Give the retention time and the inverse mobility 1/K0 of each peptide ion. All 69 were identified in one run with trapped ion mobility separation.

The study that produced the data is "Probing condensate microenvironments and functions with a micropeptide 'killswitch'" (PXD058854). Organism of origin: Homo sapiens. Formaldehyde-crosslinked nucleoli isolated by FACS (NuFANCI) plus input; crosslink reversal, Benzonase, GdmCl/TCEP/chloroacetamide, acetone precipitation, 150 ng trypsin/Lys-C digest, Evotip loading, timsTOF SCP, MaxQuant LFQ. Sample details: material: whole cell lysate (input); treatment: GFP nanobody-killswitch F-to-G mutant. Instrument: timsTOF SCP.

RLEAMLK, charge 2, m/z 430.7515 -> 1/K0 0.807, RT 19.0 min
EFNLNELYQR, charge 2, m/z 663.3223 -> 1/K0 0.938, RT 40.7 min
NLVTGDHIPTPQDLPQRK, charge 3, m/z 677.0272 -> 1/K0 0.883, RT 30.7 min
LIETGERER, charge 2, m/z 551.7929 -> 1/K0 0.900, RT 11.9 min
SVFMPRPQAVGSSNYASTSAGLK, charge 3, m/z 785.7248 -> 1/K0 0.945, RT 33.8 min
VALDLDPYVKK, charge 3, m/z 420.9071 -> 1/K0 0.739, RT 33.9 min
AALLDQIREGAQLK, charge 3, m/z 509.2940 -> 1/K0 0.797, RT 38.0 min
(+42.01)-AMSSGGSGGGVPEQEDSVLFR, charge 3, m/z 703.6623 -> 1/K0 0.979, RT 42.3 min
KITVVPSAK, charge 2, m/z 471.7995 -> 1/K0 0.853, RT 16.6 min
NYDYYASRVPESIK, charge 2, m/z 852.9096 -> 1/K0 1.167, RT 28.6 min
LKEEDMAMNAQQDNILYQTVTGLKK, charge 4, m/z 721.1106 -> 1/K0 0.939, RT 43.7 min
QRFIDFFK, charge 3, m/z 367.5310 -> 1/K0 0.709, RT 39.8 min
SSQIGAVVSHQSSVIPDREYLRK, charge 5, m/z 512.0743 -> 1/K0 0.785, RT 29.6 min
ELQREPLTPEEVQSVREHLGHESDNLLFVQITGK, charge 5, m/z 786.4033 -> 1/K0 0.980, RT 46.9 min
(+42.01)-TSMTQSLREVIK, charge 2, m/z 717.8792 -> 1/K0 1.056, RT 41.5 min
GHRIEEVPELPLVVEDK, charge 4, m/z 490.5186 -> 1/K0 0.799, RT 39.5 min
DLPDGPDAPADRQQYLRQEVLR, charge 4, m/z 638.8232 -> 1/K0 0.904, RT 32.5 min
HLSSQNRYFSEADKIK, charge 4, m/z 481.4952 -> 1/K0 0.777, RT 20.5 min
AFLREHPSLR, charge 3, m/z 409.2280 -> 1/K0 0.761, RT 19.8 min
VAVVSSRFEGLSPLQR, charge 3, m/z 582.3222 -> 1/K0 0.875, RT 37.4 min
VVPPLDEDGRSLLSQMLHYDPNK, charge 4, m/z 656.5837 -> 1/K0 0.931, RT 52.8 min
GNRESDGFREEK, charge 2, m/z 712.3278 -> 1/K0 0.978, RT 11.0 min
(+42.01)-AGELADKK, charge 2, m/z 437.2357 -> 1/K0 0.787, RT 14.8 min
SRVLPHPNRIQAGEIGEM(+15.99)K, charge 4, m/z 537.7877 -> 1/K0 0.903, RT 24.1 min
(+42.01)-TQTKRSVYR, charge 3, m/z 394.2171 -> 1/K0 0.688, RT 11.8 min
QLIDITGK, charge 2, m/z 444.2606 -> 1/K0 0.792, RT 29.3 min
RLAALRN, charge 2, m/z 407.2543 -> 1/K0 0.766, RT 12.9 min
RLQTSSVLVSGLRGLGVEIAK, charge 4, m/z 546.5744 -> 1/K0 0.833, RT 45.9 min
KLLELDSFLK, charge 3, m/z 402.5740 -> 1/K0 0.731, RT 44.8 min
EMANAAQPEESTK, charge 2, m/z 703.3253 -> 1/K0 0.960, RT 12.8 min
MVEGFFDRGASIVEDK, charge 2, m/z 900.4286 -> 1/K0 1.153, RT 39.6 min
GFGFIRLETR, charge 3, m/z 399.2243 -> 1/K0 0.717, RT 38.4 min
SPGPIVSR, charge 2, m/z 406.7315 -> 1/K0 0.751, RT 15.3 min
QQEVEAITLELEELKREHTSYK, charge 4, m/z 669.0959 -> 1/K0 0.881, RT 42.0 min
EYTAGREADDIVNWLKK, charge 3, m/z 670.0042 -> 1/K0 0.900, RT 41.1 min
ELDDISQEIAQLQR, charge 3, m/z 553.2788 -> 1/K0 0.812, RT 44.8 min
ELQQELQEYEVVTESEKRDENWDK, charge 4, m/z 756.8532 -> 1/K0 0.948, RT 39.0 min
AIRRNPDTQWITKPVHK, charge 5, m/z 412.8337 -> 1/K0 0.756, RT 18.6 min
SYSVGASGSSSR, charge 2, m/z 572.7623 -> 1/K0 0.877, RT 12.2 min
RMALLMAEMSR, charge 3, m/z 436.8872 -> 1/K0 0.752, RT 35.8 min
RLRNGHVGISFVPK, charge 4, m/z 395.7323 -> 1/K0 0.778, RT 22.0 min
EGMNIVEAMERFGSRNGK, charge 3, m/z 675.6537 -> 1/K0 0.892, RT 43.8 min
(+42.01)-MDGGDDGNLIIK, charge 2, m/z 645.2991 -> 1/K0 0.967, RT 39.2 min
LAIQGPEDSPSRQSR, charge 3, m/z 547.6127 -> 1/K0 0.855, RT 18.8 min
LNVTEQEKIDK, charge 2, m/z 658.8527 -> 1/K0 0.973, RT 17.1 min
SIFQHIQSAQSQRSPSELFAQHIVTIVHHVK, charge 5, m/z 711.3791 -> 1/K0 0.938, RT 43.0 min
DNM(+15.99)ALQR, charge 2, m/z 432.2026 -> 1/K0 0.746, RT 14.8 min
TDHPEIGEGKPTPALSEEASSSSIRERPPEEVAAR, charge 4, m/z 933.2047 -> 1/K0 1.097, RT 26.7 min
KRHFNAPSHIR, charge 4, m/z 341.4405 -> 1/K0 0.674, RT 11.2 min
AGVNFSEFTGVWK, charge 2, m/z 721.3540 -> 1/K0 0.975, RT 48.6 min
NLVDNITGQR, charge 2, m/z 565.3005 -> 1/K0 0.867, RT 29.0 min
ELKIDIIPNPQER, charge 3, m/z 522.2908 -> 1/K0 0.820, RT 39.2 min
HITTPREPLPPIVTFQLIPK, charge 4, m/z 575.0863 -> 1/K0 0.909, RT 50.8 min
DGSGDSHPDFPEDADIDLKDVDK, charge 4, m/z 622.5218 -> 1/K0 0.909, RT 36.1 min
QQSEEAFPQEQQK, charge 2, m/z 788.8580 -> 1/K0 1.008, RT 16.2 min
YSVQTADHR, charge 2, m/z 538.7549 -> 1/K0 0.872, RT 11.7 min
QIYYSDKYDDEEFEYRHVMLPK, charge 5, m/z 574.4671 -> 1/K0 0.881, RT 35.5 min
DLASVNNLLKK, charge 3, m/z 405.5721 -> 1/K0 0.717, RT 33.9 min
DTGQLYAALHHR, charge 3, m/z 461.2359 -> 1/K0 0.748, RT 24.5 min
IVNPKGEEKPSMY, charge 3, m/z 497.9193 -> 1/K0 0.812, RT 18.9 min
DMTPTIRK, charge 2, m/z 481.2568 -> 1/K0 0.801, RT 15.5 min
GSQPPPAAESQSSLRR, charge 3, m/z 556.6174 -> 1/K0 0.873, RT 13.5 min
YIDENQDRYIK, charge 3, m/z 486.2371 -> 1/K0 0.751, RT 18.5 min
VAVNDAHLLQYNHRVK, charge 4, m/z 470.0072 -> 1/K0 0.780, RT 22.3 min
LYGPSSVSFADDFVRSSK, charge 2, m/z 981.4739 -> 1/K0 1.219, RT 41.2 min
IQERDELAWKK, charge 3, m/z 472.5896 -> 1/K0 0.744, RT 18.1 min
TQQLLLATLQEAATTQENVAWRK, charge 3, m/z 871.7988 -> 1/K0 1.093, RT 52.2 min
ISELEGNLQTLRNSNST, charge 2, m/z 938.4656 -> 1/K0 1.108, RT 32.2 min
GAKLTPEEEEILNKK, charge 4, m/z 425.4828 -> 1/K0 0.735, RT 23.6 min